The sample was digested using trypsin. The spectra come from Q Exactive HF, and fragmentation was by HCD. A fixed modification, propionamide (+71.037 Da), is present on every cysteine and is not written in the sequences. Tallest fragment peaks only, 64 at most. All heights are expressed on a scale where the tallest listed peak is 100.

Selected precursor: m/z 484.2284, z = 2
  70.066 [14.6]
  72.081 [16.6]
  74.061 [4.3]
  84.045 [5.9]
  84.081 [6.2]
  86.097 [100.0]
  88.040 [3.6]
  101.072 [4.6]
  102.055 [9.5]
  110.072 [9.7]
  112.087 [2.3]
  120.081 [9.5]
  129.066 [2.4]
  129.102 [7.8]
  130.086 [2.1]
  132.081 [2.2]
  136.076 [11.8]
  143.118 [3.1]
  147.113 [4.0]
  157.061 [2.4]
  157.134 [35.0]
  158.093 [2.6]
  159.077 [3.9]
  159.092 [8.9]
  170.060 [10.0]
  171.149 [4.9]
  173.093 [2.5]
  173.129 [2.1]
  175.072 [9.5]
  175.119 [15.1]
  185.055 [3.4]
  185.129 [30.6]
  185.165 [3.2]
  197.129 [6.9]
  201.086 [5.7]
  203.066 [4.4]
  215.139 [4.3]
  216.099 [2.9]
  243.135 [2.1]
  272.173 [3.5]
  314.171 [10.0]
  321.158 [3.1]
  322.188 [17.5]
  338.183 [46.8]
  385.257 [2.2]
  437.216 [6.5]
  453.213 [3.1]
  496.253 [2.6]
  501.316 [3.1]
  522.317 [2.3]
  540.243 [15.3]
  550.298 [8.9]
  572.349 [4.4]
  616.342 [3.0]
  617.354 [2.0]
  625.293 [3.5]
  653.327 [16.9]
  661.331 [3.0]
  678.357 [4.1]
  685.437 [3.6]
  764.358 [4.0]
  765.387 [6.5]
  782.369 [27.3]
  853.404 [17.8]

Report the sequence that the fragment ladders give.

The neutral mass of the precursor (m/z 484.2284, 2+) is 966.442 Da.

Here is the y series, read from the C-terminus and starting from water plus a proton (19.018):
y1 175.119: +156.101 = R
y2 322.188: +147.069 = F
y3 437.216: +115.028 = D
y4 550.298: +113.082 = L/I
y5 678.357: +128.059 = Q
y6 765.387: +87.030 = S
MH+ minus the last y ion: 202.06 = a gap (could be A + M, or D + S, in either order)

What the steps support is [gap 202.06]SQLDFR; they leave the rest open. Any L could be I.

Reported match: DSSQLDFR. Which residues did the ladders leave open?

202.06 Da is DS, whose residues add up to 202.059.
Calculated mass 966.441 Da; observed 966.442 Da.

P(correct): 99%
Fragment assignments:
- imm. Q-NH3, 84.045
- imm. L/I, 86.097
- a1, 88.040
- imm. Q, 101.072
- imm. R-NH3, 112.087
- imm. F, 120.081
- y1-NH3, 158.093
- a2, 175.072
- y1, 175.119
- b2-H2O, 185.055
- b2, 203.066
- y2, 322.188
- y3, 437.216
- y4, 550.298
- y5-NH3, 661.331
- y5, 678.357
- y6, 765.387